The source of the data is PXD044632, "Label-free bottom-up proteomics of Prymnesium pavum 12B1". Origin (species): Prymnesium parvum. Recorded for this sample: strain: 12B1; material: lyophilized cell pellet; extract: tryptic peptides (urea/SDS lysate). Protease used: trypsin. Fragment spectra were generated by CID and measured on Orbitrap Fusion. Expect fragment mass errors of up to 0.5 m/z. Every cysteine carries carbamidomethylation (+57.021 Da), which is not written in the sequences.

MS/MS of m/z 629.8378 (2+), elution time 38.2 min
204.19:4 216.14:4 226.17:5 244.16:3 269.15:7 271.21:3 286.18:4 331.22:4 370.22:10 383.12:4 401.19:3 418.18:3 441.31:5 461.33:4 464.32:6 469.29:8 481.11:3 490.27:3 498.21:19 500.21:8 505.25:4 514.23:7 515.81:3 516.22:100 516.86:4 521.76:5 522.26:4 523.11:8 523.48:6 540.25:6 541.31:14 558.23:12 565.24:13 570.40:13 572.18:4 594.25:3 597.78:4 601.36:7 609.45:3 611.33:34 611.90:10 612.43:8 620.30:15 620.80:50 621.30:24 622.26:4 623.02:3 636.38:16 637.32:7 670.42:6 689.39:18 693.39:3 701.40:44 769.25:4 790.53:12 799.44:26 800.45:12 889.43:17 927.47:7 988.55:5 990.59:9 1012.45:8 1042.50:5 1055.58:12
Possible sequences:
1. GAAAVVTGGNSGIGK: 0.99
Elemental formula: C52H91N17O19; Mass error: -5.3 ppm; Intensity explained: 27%; Backbone bonds with an ion: 7 of 14; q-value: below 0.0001; From protein: Protochlorophyllide reductase (AB1Y20_013507, A0AB34IIT8); Location: 50-64; Protein's organism: Prymnesium parvum; Order taken from the database: G8-N10, S11-I13, G14-K15
Peak assignments:
204.19  y2
461.33  y5
689.39  y8
790.53  y9
889.43  y10
988.55  y11
601.36  y14++
271.21  b4
370.22  b5
469.29  b6
570.40  b7
1055.58  b13
558.23  y6-NH3
1042.50  y12-NH3
609.45  b8-H2O
441.31  a6
620.80  precursor-H2O++